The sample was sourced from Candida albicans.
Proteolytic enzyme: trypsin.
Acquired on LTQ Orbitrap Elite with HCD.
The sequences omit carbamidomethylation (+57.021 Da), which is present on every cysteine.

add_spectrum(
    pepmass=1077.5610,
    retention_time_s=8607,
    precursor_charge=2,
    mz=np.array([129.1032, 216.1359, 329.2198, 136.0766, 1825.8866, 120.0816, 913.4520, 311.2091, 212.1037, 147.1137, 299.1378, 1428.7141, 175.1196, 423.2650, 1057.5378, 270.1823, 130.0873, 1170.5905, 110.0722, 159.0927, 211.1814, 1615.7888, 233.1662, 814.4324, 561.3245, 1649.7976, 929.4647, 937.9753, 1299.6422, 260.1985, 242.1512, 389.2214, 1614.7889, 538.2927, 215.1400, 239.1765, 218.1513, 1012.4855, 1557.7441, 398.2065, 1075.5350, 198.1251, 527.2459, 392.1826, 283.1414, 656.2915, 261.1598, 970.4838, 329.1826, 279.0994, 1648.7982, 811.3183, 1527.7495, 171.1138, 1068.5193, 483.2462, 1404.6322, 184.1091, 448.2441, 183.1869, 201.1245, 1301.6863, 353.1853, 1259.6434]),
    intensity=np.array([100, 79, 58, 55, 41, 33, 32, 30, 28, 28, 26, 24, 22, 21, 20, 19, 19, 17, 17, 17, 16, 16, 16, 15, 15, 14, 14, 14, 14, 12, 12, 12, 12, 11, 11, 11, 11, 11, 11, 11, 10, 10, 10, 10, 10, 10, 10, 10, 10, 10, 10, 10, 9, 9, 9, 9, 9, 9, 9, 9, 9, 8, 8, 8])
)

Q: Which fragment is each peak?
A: 147.11 is y1 +K | 260.20 is y2 +L | 423.27 is y3 +Y | 538.29 is y4 +D | 814.43 is y6 +YL | 929.46 is y7 +D | 1057.54 is y8 +Q | 1170.59 is y9 +L | 1299.64 is y10 +E | 1428.71 is y11 +E | 1527.75 is y12 +V | 1614.79 is y13 +S | 1825.89 is y15 +PN | 913.45 is y15++ | 216.14 is b2 +SK | 329.22 is b3 +I | 129.10 is y1-H2O | 130.09 is y1-NH3 | 198.13 is b2-H2O | 311.21 is b3-H2O | 184.11 is PN-CO internal | 212.10 is PN internal | 242.15 is LQ internal | 279.10 is DY internal | 299.14 is PNS internal | 392.18 is DYL internal | 398.21 is PNSV internal | 527.25 is PNSVE internal | 656.29 is PNSVEE internal | 136.08 is imm. Y | 1615.79 is y13 M+1

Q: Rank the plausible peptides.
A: SKIPNSVEELQDYLDYLK (confidence 0.99)

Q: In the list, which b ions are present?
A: b2 and b3.